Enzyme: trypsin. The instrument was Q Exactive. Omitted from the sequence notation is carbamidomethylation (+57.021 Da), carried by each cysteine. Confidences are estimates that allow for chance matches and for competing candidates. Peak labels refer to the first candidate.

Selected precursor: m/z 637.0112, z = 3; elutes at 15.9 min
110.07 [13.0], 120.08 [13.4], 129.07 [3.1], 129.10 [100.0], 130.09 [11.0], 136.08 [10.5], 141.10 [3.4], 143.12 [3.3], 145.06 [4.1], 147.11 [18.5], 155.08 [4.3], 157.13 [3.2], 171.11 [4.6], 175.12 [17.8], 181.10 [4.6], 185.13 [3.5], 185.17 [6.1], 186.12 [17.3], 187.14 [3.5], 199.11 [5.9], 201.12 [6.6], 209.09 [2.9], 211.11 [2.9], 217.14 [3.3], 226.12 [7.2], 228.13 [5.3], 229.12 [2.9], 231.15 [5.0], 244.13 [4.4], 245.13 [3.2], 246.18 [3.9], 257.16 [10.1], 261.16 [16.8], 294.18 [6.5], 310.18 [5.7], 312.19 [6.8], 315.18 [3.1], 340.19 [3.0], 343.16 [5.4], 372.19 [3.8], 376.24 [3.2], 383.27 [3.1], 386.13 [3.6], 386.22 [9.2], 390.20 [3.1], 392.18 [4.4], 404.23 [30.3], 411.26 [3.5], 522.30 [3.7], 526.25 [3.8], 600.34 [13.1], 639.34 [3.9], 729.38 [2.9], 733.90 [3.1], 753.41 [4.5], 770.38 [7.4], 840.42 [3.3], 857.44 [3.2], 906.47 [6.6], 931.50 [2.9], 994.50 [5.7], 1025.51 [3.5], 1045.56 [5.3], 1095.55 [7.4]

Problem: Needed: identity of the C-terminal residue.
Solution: It is lysine (K).

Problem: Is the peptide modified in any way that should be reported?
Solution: No modifications to list.

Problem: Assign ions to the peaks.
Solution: 147.11 y1 +K | 261.16 y2 +N | 390.20 y3 +E | 600.34 y5 +PL | 729.38 y6 +E | 857.44 y7 +Q | 994.50 y8 +H | 1095.55 y9 +T | 753.41 y13++ | 129.07 b2 +AG | 257.16 b3 +K | 404.23 b4 +F | 129.10 y1-H2O | 130.09 y1-NH3 | 244.13 y2-NH3 | 372.19 y3-H2O | 840.42 y7-NH3 | 120.08 b3-H2O++ | 386.22 b4-H2O | 294.18 internal-PTL-H2O | 312.19 internal-PTL | 340.19 internal-EPL | 411.26 internal-PTLV | 110.07 imm H

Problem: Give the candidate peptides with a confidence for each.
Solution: AGKFPTLVTHQEPLENK, 0.99